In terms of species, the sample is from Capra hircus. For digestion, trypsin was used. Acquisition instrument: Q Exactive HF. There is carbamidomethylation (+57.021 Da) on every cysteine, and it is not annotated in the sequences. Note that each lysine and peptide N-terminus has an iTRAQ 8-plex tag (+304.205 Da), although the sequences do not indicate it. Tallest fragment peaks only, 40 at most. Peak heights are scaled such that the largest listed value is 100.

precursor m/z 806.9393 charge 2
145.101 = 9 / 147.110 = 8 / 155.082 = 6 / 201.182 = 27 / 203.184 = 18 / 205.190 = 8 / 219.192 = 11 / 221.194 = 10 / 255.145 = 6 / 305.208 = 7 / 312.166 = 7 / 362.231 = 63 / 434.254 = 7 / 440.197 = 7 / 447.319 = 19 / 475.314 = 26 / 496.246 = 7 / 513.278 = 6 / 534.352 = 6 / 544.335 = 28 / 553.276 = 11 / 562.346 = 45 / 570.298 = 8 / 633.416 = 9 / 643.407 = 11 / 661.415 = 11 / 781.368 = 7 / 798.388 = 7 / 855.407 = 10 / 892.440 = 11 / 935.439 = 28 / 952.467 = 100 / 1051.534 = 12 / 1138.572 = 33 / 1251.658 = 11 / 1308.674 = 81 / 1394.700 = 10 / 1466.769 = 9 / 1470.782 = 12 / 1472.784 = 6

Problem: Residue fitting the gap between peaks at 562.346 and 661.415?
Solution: Here the gap is 99.069, a match for valine (V) with its residue mass of 99.068.

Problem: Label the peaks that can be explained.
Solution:
* 513.278 = y5
* 570.298 = y6 +G
* 798.388 = y8 +PM
* 855.407 = y9 +G
* 952.467 = y10 +P
* 1051.534 = y11 +V
* 1138.572 = y12 +S
* 1251.658 = y13 +I
* 362.231 = b1 +G
* 475.314 = b2 +I
* 562.346 = b3 +S
* 661.415 = b4 +V
* 255.145 = y2-NH3
* 312.166 = y3-NH3
* 496.246 = y5-NH3
* 553.276 = y6-NH3
* 781.368 = y8-NH3
* 935.439 = y10-NH3
* 544.335 = b3-H2O
* 643.407 = b4-H2O
* 447.319 = a2
* 534.352 = a3
* 155.082 = int(PG)
* 440.197 = int(PGPMG)

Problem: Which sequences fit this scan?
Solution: GISVPGPMGPSGPR, 99%

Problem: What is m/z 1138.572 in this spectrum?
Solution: At m/z 1138.572: y12, corresponding to the last 12 residues (SVPGPMGPSGPR), charge 1+.